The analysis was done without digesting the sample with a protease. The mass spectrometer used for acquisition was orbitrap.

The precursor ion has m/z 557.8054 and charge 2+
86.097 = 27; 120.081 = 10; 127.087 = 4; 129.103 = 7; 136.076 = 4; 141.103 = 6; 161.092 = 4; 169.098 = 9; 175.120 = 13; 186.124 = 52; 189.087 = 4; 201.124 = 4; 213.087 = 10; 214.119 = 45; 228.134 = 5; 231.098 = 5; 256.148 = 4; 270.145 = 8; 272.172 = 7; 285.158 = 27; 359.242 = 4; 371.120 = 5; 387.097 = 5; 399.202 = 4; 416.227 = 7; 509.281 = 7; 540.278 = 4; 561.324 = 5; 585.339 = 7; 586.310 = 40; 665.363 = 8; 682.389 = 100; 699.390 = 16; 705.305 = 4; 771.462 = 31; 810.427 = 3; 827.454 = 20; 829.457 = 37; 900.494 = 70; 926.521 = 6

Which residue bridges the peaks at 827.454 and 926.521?
The gap amounts to 99.067; the matching residue is valine (V) at residue mass 99.068.

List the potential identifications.
TSVQLPWQR
Certainty: firm, 99%

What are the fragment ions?
- 86.097: imm L/I
- 161.092: a2
- 175.120: y1
- 189.087: b2
- 270.145: b3-H2O
- 586.310: y4
- 699.390: y5
- 810.427: y6-NH3
- 827.454: y6
- 926.521: y7

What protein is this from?
Utrophin (UTRN, P46939), residues 2812 to 2820.